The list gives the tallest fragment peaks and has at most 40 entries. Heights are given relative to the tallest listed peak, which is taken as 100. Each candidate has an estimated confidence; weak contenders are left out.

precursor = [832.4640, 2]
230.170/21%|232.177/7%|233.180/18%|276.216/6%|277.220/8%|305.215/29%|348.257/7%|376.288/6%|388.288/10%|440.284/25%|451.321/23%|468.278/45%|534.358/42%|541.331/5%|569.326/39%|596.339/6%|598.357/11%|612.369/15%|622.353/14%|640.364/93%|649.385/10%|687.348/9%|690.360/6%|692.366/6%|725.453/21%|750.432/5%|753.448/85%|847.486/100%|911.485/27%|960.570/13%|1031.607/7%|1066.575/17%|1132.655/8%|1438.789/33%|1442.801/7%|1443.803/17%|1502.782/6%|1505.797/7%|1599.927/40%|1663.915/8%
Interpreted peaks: 451.321 y1 +K(tmtpro); 598.357 y2 +M(ox); 911.485 y5 +PTD; 468.278 b1 +(tmtpro)-Y; 569.326 b2 +T; 640.364 b3 +A; 753.448 b4 +L; 1066.575 b7 +PTD; 534.358 y2-CH4SO; 649.385 y3-CH4SO; 750.432 y4-CH4SO; 847.486 y5-CH4SO; 960.570 y6-CH4SO; 1031.607 y7-CH4SO; 1132.655 y8-CH4SO; 622.353 b3-H2O; 440.284 a1; 541.331 a2; 612.369 a3; 725.453 a4; 1663.915 precursor; 305.215 intact tag
Ranking:
- (tmtpro)-YTALPTDM(ox)K(tmtpro) (0.99)
Chemical formula: C62[13C]14H124N12[15N]4O22S; Calculated monoisotopic mass: 1662.9148 Da; Bonds covered: 6 of 8; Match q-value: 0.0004; Organism: Python bivittatus

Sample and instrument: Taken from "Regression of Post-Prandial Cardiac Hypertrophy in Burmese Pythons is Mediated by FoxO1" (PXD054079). Organism(s): Python bivittatus. Experimental condition: material: heart ventricle tissue; mixed: pooled feeding timepoints (TMT multiplex). Peptides were generated by digestion with trypsin. Analysis was carried out on Q Exactive HF-X. Processing: isotope clusters collapsed and converted to charge 1; other peaks left as measured.